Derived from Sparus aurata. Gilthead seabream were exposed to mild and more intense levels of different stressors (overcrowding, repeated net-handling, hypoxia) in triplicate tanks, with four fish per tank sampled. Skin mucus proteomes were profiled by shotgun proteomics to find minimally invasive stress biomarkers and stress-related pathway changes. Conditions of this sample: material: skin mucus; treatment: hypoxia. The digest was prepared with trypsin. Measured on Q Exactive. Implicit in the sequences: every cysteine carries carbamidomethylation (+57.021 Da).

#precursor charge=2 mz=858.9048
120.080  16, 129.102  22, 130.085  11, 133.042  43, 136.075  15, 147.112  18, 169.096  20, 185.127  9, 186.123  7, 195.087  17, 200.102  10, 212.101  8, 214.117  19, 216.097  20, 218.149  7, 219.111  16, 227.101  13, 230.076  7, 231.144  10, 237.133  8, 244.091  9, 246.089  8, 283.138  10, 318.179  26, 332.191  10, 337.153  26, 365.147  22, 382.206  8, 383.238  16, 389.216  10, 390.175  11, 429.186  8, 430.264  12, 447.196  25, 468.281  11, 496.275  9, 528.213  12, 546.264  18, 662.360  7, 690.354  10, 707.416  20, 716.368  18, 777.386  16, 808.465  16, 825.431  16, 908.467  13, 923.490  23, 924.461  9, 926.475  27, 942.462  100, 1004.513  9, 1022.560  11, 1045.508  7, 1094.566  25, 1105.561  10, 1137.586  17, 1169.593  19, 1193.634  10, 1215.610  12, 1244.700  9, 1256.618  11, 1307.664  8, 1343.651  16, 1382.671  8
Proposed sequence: GGVCSSGGLPEGLVGHSF [very high]
Molecular formula: C73H113N21O25S; Cleavages seen: 9 of 17; From protein: Lamin A (LMNA, A0A671W445); Precursor neutral mass: 1715.795 Da; Peptide ends: one end was not made by the enzyme
Assigned peaks:
942.462 → y9
133.042 → imm C(cam)
447.196 → y4
1094.566 → y11-H2O
1169.593 → y12
214.117 → b3
716.368 → y7
546.264 → y5
1343.651 → y14
120.080 → imm F
1256.618 → y13
390.175 → y3
924.461 → y9-H2O
496.275 → int(PEGLV)
429.186 → y4-H2O
186.123 → a3